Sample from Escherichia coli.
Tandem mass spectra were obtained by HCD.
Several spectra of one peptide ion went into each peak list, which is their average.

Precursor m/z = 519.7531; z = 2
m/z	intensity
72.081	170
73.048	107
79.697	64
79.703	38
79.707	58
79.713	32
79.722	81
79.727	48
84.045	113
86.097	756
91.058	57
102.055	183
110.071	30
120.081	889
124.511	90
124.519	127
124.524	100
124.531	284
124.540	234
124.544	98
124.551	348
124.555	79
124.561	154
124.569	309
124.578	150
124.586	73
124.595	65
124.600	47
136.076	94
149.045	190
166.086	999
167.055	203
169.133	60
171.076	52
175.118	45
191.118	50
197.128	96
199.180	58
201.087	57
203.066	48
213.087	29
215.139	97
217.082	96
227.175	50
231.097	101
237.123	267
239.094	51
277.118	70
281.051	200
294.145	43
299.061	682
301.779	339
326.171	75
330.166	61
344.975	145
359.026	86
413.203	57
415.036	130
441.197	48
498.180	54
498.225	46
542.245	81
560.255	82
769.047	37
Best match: TDITELEAF
Posterior probability: 99%
Modified residues: none | Monoisotopic mass: 1037.4917 Da | Share of listed intensity explained: 37% | Backbone bonds with an ion: 5 of 8 | Protein: Dihydrolipoyllysine-residue acetyltransferase component of pyruvate dehydrogenase complex (aceF, P06959) | Position in protein: 432-440 | Species: Escherichia coli | Residues the ladder does not order: T1-D2, T4-E5, L6-E7
Peak annotations: 166.086 = y1+ +F, 237.123 = y2+ +A, 217.082 = b2+ +TD, 330.166 = b3+ +I, 560.255 = b5+ +TE, 413.203 = b4-H2O+, 542.245 = b5-H2O+, 84.045 = imm(E-H2O), 86.097 = imm(L/I), 102.055 = imm(E), 120.081 = imm(F)